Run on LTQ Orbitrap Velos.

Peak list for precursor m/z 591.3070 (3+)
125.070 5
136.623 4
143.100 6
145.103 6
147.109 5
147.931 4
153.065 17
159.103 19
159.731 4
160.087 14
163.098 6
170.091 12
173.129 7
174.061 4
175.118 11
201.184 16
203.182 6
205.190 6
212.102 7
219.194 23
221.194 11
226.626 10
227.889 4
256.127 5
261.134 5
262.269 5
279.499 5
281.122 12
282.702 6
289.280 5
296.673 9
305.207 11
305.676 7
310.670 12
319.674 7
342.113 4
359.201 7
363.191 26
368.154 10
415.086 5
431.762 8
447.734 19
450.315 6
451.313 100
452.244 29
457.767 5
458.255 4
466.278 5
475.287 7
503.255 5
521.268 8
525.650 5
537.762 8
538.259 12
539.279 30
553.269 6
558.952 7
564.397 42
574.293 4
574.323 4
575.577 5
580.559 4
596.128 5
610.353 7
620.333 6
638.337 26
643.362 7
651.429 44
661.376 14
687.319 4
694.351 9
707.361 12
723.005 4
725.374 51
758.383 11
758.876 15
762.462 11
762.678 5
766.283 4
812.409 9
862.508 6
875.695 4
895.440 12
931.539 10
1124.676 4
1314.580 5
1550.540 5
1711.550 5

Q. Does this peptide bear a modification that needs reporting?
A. Yes, as follows: an iTRAQ 8-plex tag on the N-terminus, oxidation on M1, phosphorylation on T6 and an iTRAQ 8-plex tag on K10.

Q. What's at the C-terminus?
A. K (lysine).

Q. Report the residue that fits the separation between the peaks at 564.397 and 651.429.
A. The peaks are 87.032 apart, matching serine (S) with residue mass 87.032.

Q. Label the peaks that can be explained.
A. 451.313 = y1+ +K[+304.2054], 564.397 = y2+ +L, 282.702 = y2++, 651.429 = y3+ +S, 452.244 = b1+ +[+304.2054]-M[+15.9949], 539.279 = b2+ +S, 638.337 = b3+ +V, 725.374 = b4+ +S, 812.409 = b5+ +S, 762.462 = y4-NH3+, 431.762 = y5-H3PO4++, 521.268 = b2-H2O+, 620.333 = b3-H2O+, 661.376 = b4-CH4SO+, 707.361 = b4-H2O+, 895.440 = b6-H3PO4+, 610.353 = a3+, 305.207 = tag ion

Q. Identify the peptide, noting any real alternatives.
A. [+304.2054]-M[+15.9949]SVSST[+79.9663]QSLK[+304.2054] - probable

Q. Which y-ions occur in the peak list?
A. y1, y2 and y3.

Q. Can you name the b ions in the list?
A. b1, b2, b3, b4 and b5.